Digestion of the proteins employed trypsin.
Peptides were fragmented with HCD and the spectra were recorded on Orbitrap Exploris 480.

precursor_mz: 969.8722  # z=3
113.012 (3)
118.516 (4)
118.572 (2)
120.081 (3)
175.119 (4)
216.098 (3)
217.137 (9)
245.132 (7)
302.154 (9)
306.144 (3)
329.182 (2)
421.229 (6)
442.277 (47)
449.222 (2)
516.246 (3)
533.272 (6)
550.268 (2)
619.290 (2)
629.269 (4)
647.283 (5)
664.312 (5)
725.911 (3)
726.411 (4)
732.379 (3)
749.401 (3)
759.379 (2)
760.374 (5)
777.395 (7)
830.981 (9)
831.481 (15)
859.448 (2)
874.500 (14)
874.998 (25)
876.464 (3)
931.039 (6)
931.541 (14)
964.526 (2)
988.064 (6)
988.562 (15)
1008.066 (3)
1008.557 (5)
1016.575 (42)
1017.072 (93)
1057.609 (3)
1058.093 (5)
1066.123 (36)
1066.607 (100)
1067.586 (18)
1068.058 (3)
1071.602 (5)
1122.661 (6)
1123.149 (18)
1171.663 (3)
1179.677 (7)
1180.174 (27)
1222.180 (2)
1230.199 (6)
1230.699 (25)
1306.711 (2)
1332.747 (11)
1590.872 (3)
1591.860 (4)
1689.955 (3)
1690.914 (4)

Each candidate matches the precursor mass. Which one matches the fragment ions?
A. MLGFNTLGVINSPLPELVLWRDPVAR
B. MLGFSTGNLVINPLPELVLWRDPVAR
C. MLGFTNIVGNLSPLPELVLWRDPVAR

MLGFTNIVGNLSPLPELVLWRDPVAR, candidate C. Ion matches (b and y): 14 for A, 8 for B and 18 for C.

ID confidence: 0.99
Labelled peaks: 120.081 is imm(F), 175.119 is y1, 217.137 is a2, 245.132 is b2, 302.154 is b3, 306.144 is int. GFT, 329.182 is int. TNI, 421.229 is a4, 442.277 is y4, 449.222 is b4, 550.268 is b5, 647.283 is b6-NH3, 664.312 is b6, 725.911 is y12++, 726.411 is y12++ 13C, 749.401 is a7, 759.379 is b7-H2O, 760.374 is b7-NH3, 777.395 is b7, 830.981 is y14++, 831.481 is y14++ 13C, 859.448 is b8-NH3, 874.500 is y15++, 874.998 is y15++ 13C, 876.464 is b8, 931.039 is y16++, 931.541 is y16++ 13C, 988.064 is y17++, 1008.066 is y18-NH3++, 1016.575 is y18++, 1017.072 is y18++ 13C, 1122.661 is y20++, 1179.677 is y21++, 1230.199 is y22++